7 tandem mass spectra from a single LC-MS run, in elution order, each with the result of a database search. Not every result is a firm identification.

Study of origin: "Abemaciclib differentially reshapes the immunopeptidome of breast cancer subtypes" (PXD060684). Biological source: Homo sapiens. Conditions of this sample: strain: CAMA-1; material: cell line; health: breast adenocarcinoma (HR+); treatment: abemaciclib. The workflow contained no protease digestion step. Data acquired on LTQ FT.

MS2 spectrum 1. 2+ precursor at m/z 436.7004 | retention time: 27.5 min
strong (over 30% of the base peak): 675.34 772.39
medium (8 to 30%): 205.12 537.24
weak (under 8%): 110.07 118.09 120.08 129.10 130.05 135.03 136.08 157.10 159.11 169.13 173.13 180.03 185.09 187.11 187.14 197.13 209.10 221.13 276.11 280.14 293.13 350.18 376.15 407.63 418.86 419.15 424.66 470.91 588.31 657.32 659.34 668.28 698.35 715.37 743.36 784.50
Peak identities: 110.07 imm. H, 118.09 y1, 187.11 y2-H2O, 205.12 y2, 209.10 b2, 280.14 b3, 537.24 b6, 668.28 b7
Likeliest peptide: HAAGEAMSV (0.90)

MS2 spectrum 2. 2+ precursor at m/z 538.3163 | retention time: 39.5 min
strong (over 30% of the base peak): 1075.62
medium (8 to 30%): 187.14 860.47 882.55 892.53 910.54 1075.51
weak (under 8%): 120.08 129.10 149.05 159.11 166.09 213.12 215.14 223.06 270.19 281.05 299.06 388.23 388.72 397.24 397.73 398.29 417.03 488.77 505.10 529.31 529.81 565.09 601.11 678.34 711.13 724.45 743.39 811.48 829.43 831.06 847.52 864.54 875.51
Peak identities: 120.08 imm. F, 166.09 y1, 270.19 b2, 397.24 b7-H2O++, 397.73 b7-NH3++, 398.29 b3, 529.31 parent-H2O++, 529.81 parent-NH3++, 678.34 y6, 724.45 b6, 811.48 b7, 882.55 a8, 892.53 b8-H2O, 910.54 b8, 1075.62 parent
Likeliest peptide: RIKPTQSVF (0.99)

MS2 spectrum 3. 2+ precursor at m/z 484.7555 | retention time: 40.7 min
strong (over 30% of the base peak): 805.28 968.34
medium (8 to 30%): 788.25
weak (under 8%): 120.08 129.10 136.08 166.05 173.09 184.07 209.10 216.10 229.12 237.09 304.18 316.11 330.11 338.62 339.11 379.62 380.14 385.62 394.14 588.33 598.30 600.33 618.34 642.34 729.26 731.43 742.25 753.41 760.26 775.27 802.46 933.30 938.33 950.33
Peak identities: 120.08 imm. F, 216.10 b2, 753.41 y7
Likeliest peptide: SQTTAKVSF (0.60)

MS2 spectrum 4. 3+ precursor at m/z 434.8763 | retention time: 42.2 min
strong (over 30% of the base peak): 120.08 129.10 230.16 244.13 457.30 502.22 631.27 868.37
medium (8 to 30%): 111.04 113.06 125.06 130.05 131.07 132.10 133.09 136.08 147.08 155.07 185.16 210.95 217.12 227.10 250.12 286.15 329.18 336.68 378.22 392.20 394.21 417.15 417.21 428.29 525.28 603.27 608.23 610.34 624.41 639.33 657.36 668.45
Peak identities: 120.08 imm. F, 250.12 y2, 286.15 b2, 336.68 y5++, 378.22 y3, 392.20 y6-H2O++, 502.22 b4, 525.28 y4, 603.27 a5, 631.27 b5
Likeliest peptide: RETDEFFKKC (0.99)

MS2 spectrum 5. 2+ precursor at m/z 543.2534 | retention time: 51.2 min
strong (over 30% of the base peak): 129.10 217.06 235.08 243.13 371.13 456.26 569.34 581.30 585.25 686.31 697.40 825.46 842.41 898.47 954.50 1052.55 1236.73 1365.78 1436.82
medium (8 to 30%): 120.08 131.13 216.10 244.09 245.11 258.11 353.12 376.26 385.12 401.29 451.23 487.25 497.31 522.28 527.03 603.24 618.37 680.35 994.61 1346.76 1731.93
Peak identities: 120.08 imm. F, 216.10 a2, 244.09 b2, 581.30 y5, 842.41 y7
Likeliest peptide: NEFNPQHSL (0.90)

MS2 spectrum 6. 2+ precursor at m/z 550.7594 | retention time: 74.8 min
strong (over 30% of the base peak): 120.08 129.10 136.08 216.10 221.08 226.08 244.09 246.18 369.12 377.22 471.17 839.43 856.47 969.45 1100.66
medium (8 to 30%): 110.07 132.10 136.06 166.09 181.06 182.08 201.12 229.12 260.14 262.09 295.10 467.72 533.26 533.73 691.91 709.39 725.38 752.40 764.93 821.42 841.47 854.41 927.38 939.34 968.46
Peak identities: 120.08 imm. F, 246.18 y2, 262.09 b2, 377.22 y3, 752.40 y6, 821.42 y7-H2O, 839.43 y7, 968.46 y8-H2O, 969.45 y8-NH3
Likeliest peptide: NM[Oxidation]SDFIMKV (0.99)

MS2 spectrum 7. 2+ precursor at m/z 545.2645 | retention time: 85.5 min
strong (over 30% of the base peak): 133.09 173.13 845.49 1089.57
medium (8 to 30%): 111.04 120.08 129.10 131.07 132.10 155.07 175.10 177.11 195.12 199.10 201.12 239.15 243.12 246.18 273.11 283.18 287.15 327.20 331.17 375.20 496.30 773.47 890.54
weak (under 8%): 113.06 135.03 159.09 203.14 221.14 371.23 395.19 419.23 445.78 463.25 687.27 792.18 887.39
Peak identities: 132.10 y1, 159.09 imm. W, 173.13 a2, 201.12 b2, 203.14 y2, 887.39 b7
Likeliest peptide: SLWEENQAL (0.90)